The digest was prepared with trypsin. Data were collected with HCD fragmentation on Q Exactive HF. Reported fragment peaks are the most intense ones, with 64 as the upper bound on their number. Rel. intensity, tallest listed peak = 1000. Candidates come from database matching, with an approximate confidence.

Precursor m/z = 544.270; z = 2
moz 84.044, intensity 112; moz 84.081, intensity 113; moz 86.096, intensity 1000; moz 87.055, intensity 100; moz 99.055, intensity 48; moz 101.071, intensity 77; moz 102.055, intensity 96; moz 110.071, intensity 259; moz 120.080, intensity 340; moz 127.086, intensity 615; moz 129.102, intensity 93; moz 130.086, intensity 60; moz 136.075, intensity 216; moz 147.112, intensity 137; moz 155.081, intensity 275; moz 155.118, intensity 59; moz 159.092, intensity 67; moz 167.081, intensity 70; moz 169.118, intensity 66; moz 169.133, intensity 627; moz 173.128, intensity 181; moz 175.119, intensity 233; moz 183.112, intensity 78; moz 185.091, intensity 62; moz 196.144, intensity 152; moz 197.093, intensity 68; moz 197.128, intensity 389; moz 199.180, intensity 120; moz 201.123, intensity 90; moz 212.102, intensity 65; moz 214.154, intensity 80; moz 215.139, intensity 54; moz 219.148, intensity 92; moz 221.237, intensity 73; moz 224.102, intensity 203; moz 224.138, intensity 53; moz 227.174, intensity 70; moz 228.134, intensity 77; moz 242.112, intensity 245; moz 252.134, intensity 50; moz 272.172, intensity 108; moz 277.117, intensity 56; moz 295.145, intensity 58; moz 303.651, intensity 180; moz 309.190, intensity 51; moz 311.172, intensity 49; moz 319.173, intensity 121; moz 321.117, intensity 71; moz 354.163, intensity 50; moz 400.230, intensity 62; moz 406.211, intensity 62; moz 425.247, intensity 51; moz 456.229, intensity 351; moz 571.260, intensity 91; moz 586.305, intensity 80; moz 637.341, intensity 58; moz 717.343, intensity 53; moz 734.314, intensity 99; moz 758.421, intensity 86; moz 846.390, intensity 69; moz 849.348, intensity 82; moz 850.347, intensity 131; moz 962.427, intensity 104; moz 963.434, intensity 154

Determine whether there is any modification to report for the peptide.
No.

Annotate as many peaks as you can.
175.119 y1 +R, 272.172 y2 +P, 400.230 y3 +Q, 586.305 y4 +W, 717.343 y5 +M, 846.390 y6 +E, 224.138 b2-H2O, 354.163 b3-NH3, 101.071 a1, 214.154 a2, 84.044 immonium E-H2O, 86.096 immonium L/I, 102.055 immonium E, 159.092 immonium W

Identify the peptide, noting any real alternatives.
QLEMWQPR
Confidence in the match: near certain

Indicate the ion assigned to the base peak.
m/z 86.096, ion immonium L/I, the immonium ion of leucine or isoleucine.

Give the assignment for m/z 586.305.
Peak at m/z 586.305, assigned y4: the last 4 residues (WQPR), charge 1+.